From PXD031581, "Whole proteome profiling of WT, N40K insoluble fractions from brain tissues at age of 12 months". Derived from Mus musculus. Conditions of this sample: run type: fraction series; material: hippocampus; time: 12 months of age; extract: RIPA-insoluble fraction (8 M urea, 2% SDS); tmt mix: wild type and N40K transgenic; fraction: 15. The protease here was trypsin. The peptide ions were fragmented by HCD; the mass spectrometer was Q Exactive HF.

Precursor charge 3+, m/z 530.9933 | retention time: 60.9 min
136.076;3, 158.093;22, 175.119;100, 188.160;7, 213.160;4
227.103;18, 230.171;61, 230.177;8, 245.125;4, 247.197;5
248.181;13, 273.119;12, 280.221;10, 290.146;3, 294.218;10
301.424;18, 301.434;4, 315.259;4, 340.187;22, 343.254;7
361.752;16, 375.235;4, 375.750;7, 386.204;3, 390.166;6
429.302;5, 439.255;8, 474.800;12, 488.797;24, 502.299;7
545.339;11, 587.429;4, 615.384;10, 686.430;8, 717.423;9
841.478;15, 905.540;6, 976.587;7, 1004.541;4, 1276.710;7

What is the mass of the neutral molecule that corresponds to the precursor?
1589.958 Da, found by subtracting 1.00728 from the m/z and multiplying the difference by 3.

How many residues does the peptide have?
Residues: 9.

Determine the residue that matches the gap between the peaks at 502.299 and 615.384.
For a gap of 113.085, the match is leucine or isoleucine (L/I), with residue mass 113.084.

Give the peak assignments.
{"y1": 175.119, "y2": 290.146, "y4": 502.299, "y5": 615.384, "y7": 841.478, "y8": 1004.541, "b1": 587.429, "b1^2": 294.218, "b2^2": 375.750, "b4": 976.587, "b4^2": 488.797, "b5^2": 545.339, "y1-NH3": 158.093, "y2-NH3": 273.119, "y3-NH3": 386.204, "int LV": 213.160, "int PE": 227.103, "int PEL": 340.187, "int YPE": 390.166, "int PELV": 439.255, "Imm-Y": 136.076, "intact tag": 230.171}

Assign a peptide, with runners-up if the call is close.
(+229.16)-K(+229.16)YPELVLDR
ID confidence: 99%

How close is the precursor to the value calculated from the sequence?
Expected m/z 530.9922; deviation +2.1 ppm.

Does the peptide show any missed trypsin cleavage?
Yes; the enzyme missed 1, after K1.